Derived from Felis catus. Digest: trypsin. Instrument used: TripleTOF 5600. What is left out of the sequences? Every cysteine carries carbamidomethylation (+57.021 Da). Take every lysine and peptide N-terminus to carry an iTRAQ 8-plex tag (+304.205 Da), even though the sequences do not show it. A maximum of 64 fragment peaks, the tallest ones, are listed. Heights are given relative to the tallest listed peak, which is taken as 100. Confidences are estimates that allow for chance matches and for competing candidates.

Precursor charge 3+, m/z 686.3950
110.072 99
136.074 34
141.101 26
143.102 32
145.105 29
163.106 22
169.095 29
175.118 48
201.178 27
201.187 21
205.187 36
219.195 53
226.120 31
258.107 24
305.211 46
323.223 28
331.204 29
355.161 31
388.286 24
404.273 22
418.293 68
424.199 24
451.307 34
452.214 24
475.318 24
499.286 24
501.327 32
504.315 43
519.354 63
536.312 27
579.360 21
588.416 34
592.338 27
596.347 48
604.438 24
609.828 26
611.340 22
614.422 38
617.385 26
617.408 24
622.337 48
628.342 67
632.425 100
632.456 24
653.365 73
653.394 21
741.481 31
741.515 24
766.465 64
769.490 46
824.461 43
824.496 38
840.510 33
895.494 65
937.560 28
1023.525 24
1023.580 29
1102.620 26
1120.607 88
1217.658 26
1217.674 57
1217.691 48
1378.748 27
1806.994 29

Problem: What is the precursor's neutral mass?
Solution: 2056.163 Da = 3 × (m/z − 1.00728).

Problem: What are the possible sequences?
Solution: LTIHAPPQELGPPVQR, probability 99%

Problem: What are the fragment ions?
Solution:
mz,ion
632.425,b3
110.072,imm(H)
1120.607,y10
653.365,y6
418.293,b1
895.494,y8
766.465,y7
175.118,y1
596.347,y5
769.490,b4
305.211,tag ion
614.422,b3-H2O
840.510,b5
501.327,b2-H2O
355.161,int(PQE)
169.095,int(AP)
937.560,b6
141.101,int(AP-CO)
1217.658,y11
499.286,y4
604.438,a3
258.107,int(QE)
452.214,int(PPQE)

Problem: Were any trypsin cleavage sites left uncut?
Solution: It has none.

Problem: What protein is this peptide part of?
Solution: Nucleoprotein TPR (TPR, A0ABI7WAT2), residues 2220 to 2235.

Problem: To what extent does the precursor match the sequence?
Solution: The calculated value is m/z 686.3985, and the resulting error is -5.1 ppm.